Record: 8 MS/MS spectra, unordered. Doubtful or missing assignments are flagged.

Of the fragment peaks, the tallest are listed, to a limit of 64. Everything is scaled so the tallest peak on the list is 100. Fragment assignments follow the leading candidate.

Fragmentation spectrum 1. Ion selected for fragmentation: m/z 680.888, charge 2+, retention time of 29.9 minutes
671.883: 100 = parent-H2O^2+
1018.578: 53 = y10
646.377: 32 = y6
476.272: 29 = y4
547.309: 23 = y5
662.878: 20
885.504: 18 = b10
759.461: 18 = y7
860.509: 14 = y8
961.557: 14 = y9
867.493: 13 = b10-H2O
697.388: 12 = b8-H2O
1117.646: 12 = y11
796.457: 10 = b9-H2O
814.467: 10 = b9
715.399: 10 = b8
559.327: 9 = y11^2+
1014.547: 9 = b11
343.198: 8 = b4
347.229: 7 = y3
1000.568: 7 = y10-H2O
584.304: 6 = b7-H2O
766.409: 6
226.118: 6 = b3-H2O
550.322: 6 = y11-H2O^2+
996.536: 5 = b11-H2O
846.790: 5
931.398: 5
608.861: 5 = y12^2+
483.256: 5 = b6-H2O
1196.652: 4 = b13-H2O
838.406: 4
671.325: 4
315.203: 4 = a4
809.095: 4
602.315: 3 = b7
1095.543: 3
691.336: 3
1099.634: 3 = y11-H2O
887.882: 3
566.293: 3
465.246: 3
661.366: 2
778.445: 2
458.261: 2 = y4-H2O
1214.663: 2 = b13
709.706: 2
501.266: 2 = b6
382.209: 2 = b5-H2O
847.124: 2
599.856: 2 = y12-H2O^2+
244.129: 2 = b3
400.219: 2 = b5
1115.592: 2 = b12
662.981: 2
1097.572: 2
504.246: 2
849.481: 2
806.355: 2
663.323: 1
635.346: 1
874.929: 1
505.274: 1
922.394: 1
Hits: {"GSVVGTTLVAETVK": "99%"}
Explained intensity: 85%
Backbone bonds with an ion: 12 of 13
Protein's organism: Staphylococcus aureus
Residues whose order the peaks leave open: G1-S2

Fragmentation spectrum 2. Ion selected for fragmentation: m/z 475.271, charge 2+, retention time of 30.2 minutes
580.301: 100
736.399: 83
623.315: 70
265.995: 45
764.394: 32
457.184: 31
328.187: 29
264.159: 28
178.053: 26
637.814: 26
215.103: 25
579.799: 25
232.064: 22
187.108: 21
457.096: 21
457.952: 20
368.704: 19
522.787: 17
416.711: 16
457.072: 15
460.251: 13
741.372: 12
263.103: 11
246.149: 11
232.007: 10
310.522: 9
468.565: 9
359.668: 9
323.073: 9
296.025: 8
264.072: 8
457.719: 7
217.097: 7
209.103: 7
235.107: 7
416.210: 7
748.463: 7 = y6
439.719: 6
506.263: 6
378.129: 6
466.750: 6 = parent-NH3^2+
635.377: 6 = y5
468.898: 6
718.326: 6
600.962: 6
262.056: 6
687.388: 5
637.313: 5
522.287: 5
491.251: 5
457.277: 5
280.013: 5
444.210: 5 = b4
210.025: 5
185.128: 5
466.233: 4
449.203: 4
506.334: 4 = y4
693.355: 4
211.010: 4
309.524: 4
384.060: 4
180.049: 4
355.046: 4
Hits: {"SNLEVFIK": "90%"}
Explained intensity: 3%
Backbone bonds with an ion: 3 of 7
Protein's organism: Staphylococcus aureus
Residues whose order the peaks leave open: S1-N2, V5-K8

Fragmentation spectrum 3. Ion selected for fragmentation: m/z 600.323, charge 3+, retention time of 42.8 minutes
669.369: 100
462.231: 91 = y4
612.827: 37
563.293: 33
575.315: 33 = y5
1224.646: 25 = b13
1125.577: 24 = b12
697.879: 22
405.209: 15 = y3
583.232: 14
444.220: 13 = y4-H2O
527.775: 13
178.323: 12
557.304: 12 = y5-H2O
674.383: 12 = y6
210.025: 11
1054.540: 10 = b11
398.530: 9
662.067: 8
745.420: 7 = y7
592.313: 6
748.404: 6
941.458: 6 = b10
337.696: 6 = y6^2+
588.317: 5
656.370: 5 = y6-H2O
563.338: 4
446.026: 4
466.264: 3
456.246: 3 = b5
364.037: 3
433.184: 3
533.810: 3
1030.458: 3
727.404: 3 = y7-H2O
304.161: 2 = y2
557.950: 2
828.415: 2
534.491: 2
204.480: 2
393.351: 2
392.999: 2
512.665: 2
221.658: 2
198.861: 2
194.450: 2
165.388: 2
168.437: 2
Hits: {"LGEGVEELGGLAVIGTER": "90%"}
Explained intensity: 45%
Backbone bonds with an ion: 8 of 17
Protein's organism: Staphylococcus aureus
Residues whose order the peaks leave open: L1-V5, E6-G10, E17-R18

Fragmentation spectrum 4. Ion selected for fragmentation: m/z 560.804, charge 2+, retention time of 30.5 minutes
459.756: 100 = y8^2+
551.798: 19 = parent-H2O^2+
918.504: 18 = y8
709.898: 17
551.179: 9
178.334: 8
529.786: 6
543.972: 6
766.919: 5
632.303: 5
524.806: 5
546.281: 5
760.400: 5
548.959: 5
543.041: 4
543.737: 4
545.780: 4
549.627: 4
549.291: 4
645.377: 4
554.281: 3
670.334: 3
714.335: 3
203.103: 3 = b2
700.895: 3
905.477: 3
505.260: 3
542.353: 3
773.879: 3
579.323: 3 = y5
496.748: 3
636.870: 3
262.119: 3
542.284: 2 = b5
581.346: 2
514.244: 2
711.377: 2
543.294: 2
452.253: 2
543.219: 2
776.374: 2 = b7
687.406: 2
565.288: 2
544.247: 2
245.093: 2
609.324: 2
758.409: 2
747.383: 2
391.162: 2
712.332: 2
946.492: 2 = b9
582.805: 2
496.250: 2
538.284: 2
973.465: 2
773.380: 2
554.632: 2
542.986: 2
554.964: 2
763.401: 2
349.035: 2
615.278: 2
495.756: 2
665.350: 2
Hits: {"TTPELSFAVR": "80%"}

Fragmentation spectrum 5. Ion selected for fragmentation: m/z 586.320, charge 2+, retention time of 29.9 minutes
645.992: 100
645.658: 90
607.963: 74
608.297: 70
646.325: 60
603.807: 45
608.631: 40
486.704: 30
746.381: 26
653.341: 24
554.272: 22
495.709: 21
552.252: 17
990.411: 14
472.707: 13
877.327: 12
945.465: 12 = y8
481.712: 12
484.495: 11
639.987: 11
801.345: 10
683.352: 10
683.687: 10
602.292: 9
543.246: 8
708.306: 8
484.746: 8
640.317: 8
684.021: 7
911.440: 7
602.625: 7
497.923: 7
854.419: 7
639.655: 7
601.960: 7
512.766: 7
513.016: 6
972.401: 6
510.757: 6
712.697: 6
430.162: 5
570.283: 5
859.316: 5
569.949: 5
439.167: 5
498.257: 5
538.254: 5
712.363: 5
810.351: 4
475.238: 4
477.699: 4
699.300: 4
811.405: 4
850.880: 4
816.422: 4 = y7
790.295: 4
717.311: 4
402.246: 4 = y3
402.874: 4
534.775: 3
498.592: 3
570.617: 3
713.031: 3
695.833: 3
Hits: {"LLEDDALINR": "90%"}
Explained intensity: 2%
Backbone bonds with an ion: 3 of 9
Residues whose order the peaks leave open: D4-L7, I8-R10

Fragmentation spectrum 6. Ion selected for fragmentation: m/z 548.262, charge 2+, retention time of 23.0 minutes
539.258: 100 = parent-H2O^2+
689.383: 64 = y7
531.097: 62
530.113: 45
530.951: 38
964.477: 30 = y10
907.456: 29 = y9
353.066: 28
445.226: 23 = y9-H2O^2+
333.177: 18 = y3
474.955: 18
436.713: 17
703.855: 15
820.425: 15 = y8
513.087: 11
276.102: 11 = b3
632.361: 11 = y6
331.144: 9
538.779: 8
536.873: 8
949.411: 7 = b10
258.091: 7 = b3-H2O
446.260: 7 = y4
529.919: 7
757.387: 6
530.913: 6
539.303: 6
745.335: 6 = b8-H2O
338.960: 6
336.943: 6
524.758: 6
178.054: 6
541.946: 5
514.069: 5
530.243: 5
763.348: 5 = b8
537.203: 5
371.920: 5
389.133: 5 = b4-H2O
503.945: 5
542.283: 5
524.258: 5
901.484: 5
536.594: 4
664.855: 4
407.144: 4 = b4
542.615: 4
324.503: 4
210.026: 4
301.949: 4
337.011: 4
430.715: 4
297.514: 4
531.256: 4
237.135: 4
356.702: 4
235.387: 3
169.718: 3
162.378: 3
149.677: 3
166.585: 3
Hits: {"MGSMGSVIGEK": "99%"}
Explained intensity: 45%
Backbone bonds with an ion: 8 of 10
Protein's organism: Staphylococcus aureus
Residues whose order the peaks leave open: S6-V7, G9-E10

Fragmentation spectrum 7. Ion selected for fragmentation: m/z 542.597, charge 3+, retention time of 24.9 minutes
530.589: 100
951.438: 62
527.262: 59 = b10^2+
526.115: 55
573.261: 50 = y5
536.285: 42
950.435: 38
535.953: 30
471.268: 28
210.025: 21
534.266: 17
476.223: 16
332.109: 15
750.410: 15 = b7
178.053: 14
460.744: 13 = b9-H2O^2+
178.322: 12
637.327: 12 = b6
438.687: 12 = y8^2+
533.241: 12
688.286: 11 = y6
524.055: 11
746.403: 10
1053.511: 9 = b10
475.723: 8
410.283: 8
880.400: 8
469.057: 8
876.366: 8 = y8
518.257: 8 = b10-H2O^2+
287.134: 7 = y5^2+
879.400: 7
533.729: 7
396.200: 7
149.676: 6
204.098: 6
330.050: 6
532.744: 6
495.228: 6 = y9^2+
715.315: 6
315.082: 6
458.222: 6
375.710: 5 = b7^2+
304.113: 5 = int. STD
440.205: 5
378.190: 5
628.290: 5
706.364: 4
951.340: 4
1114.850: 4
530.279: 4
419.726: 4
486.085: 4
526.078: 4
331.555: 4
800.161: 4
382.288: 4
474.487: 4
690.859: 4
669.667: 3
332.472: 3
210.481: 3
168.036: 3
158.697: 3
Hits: {"SHADLLISTDPDADR": "90%"}
Explained intensity: 25%
Backbone bonds with an ion: 4 of 14
Protein's organism: Staphylococcus aureus
Residues whose order the peaks leave open: S1-L6, S8-T9, P11-R15

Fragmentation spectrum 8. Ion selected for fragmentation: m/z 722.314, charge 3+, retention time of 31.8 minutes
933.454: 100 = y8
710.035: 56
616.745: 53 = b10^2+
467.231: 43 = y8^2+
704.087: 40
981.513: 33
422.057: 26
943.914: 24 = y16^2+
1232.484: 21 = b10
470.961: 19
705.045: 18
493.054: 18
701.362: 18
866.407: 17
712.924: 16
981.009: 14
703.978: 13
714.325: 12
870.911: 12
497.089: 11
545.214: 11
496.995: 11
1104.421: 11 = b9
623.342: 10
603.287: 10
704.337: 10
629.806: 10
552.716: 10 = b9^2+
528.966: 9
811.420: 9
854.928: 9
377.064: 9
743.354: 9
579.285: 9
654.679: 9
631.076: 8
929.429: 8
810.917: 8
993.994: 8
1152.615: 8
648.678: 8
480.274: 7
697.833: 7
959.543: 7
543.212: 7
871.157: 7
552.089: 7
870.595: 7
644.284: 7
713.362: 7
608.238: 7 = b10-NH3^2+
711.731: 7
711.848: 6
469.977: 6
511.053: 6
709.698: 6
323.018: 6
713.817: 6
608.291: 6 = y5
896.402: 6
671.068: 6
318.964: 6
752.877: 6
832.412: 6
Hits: {"MFAC[+57.0215]NHEDVQPDIMC[+57.0215]LGK": "60%"}

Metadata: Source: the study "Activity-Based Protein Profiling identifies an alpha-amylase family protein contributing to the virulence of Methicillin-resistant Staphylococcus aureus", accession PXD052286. The biological material was derived from Staphylococcus aureus. Sample details: strain: USA300 JE2; material: cells; medium: tryptic soy agar with 100 mM MgCl2; time: 24 h growth; extract: streptavidin enrichment of probe-labelled proteins. The digest was prepared with trypsin. Acquisition details: instrument LTQ Orbitrap, fragmentation CID.